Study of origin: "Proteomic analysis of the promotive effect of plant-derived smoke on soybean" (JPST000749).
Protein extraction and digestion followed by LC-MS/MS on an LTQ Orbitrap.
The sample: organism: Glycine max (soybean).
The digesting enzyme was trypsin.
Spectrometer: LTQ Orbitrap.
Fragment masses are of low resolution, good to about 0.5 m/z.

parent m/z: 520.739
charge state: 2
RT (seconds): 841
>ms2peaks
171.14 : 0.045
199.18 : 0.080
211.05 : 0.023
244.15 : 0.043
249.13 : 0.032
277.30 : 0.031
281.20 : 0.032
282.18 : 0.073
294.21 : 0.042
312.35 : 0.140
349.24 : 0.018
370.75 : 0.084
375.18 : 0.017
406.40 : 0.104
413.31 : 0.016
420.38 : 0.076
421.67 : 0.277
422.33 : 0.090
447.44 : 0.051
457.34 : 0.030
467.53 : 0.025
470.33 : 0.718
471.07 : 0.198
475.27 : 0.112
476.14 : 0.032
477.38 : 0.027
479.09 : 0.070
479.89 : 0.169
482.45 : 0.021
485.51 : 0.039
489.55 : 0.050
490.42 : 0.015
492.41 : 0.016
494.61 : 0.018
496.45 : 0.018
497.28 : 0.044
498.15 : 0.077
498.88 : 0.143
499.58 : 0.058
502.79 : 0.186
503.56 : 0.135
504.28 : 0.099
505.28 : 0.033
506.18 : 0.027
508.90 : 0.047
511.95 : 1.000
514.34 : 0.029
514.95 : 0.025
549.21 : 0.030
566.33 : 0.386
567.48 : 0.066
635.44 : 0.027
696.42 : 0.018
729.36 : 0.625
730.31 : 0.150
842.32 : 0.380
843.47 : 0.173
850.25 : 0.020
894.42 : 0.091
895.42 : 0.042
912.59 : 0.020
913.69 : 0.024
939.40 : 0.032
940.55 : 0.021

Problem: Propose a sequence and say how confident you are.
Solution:
* TPLYC[Carbamidomethyl]GSDK, 99%

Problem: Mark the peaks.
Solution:
171.14  a(2)+
199.18  b(2)+
244.15  y(2)-H2O+
294.21  b(3)-H2O+
312.35  b(3)+
349.24  y(3)+
406.40  y(4)+
421.67  y(7)++
457.34  b(4)-H2O+
470.33  y(8)++
475.27  b(4)+
476.14  b(4)+ M+1
511.95  precursor-H2O++
549.21  y(5)-NH3+
566.33  y(5)+
567.48  y(5)+ M+1
635.44  b(5)+
729.36  y(6)+
730.31  y(6)+ M+1
842.32  y(7)+
843.47  y(7)+ M+1
894.42  b(8)+
895.42  b(8)+ M+1
939.40  y(8)+
940.55  y(8)+ M+1